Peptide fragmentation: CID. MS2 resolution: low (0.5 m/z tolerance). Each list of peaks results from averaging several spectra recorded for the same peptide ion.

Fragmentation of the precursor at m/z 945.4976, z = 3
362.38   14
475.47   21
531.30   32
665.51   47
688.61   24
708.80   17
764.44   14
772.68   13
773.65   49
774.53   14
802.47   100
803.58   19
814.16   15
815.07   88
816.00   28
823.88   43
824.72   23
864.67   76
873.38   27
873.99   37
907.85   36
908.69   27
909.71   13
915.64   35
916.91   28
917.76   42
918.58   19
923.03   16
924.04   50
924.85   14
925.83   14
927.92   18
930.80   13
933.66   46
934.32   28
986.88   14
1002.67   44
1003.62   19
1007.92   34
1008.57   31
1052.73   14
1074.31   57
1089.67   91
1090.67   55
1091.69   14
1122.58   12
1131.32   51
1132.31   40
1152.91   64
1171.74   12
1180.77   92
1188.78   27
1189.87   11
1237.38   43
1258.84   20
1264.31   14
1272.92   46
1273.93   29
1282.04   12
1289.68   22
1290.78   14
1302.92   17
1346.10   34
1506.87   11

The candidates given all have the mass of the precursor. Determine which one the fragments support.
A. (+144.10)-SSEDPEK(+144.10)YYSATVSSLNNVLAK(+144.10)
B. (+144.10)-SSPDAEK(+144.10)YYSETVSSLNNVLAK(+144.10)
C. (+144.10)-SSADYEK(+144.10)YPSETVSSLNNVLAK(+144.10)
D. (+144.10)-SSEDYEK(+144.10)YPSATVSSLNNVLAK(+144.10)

The answer is (+144.10)-SSPDAEK(+144.10)YYSETVSSLNNVLAK(+144.10), option B. The number of matched b and y ions is 20 for A, 24 for B, 21 for C and 21 for D.

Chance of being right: 99%
Annotated peaks:
802.47 → y6
1180.77 → b19^2
1089.67 → y9
815.07 → b12-H2O^2
864.67 → b13-H2O^2
1152.91 → y18^2
1074.31 → b17^2
1090.67 → y9 isotope
1131.32 → b18^2
773.65 → b11^2
665.51 → b9^2
1272.92 → b21^2
1002.67 → y8
1237.38 → b20^2
823.88 → b12^2
915.64 → y7
531.30 → b4
916.91 → b14^2 or y15^2
1188.78 → y10
873.38 → b13^2
688.61 → y5
1289.68 → y11
475.47 → y3
1258.84 → y20^2
803.58 → y6 isotope
708.80 → b10^2
1052.73 → y16^2
1290.78 → y11 isotope
764.44 → b11-H2O^2
362.38 → y2
1171.74 → y10-NH3 or b19-H2O^2
1189.87 → y10 isotope